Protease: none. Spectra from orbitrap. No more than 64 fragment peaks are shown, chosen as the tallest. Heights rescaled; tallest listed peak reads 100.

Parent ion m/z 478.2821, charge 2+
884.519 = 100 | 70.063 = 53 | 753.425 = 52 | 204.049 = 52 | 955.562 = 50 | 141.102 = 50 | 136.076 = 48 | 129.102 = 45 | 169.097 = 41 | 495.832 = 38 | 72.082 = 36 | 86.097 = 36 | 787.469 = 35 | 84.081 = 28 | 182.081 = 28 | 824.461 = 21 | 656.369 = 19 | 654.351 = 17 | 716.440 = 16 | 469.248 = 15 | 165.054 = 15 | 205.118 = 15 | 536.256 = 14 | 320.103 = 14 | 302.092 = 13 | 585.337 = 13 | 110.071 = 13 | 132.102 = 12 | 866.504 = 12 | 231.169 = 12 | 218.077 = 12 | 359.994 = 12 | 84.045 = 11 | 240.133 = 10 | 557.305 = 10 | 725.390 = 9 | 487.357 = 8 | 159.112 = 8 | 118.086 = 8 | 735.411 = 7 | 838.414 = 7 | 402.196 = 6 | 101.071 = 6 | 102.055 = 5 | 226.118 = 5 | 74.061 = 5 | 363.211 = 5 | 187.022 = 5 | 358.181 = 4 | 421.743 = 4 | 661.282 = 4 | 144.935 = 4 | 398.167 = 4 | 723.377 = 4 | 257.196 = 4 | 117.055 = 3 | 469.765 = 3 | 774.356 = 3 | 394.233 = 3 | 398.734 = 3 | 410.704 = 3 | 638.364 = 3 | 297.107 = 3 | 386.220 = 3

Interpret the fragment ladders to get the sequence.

The precursor at m/z 478.2821, charge 2+, has a neutral mass of 954.550 Da.

y series | from C-terminus | start H2O + H+ (19.018):
y1 132.102: +113.084 = L/I
y2 231.169: +99.067 = V
y4 487.357: +256.188 = possibly K + K
y(n) 716.440: +229.083 = a gap consistent with D + N
y(n) 787.469: +71.029 = A
y(n) 884.519: +97.050 = P
Last y ion to whole peptide (MH+): 71.04 = A

b ladder from the N-terminus, baseline proton = 1.007:
b2 169.097: +168.090 = a gap consistent with A + P
b3 240.133: +71.036 = A
b(n) 725.390: +485.257 = unidentified residues
b(n) 824.461: +99.071 = V
From the last b ion to the whole peptide (MH+ - H2O): 113.09 = L/I

From these steps alone: APA[gap 229.083][gap 256.188]VL. Read L as L or I.

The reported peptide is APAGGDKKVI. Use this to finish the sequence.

- GGD: calculated 229.070, observed 229.083
- KK: calculated 256.190, observed 256.188
Its calculated mass is 954.550 Da, and the precursor gives 954.550.

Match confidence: 99%
Peak annotations:
imm P 70.06
imm V 72.08
imm K-NH3 84.08
imm L/I 86.10
y1 132.10
a2 141.10
b2 169.10
internal PAG 226.12
y2 231.17
b3 240.13
internal KK 257.20
y8²⁺ 394.23
internal PAGGD 398.17
prec-NH3²⁺ 469.77
y4 487.36
y7 716.44
b8 725.39
y8 787.47
b9 824.46
y9-H2O 866.50
y9 884.52
prec 955.56